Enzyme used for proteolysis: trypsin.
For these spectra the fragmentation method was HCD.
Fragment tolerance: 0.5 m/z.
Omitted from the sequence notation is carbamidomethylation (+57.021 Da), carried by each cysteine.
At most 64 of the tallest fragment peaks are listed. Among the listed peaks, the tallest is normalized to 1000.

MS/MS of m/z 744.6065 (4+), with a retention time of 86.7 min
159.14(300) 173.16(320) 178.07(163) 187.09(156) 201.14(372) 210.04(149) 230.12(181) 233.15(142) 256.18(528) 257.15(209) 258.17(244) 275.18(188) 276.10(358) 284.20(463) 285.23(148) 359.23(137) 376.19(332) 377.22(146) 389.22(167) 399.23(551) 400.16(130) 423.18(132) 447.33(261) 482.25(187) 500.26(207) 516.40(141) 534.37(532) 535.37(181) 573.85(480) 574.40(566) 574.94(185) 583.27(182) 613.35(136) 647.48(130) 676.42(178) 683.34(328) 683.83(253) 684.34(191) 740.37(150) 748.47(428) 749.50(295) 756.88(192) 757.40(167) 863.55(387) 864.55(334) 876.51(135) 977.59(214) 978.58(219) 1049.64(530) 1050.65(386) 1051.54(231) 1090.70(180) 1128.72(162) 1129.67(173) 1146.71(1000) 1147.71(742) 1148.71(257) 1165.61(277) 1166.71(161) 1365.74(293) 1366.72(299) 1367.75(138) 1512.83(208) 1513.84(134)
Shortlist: not identified
Observed mass: 2974.397 Da